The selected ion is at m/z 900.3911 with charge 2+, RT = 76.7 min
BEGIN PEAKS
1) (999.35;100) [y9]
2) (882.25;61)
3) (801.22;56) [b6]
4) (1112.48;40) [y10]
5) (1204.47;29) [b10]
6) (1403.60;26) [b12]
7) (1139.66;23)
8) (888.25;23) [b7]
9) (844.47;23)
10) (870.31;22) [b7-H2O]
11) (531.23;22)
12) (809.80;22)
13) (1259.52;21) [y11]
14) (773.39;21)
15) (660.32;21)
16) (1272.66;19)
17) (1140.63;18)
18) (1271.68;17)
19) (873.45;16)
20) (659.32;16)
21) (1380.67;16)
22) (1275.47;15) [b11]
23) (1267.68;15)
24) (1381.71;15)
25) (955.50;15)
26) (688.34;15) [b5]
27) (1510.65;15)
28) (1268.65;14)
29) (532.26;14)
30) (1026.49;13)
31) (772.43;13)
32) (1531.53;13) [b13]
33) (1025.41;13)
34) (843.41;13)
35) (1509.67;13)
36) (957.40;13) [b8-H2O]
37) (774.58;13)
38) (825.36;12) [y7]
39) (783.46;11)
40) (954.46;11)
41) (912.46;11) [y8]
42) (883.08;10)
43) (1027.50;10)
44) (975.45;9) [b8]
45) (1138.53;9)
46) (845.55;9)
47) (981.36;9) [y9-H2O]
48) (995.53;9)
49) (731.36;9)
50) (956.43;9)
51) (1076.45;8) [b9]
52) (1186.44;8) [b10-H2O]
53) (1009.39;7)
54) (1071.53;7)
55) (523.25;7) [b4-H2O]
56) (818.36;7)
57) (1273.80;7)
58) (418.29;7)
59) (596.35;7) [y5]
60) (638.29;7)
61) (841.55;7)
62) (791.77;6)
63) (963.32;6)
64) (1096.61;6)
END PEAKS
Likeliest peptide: YDDFFLSSTQAQQSY
Match confidence: 99%
Elemental formula: C81H110N18O29
Bond coverage: 10 of 14
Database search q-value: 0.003
Neutral mass: 1798.768 Da
Termini: one end was not made by the enzyme
Order not fixed by the main ion series: Y1-F4, S14-Y15

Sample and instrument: The enzyme used for digestion was trypsin. Instrument: LTQ Orbitrap Velos; fragmentation: CID. Fragments were measured at unit resolution, so match them within 0.5 m/z.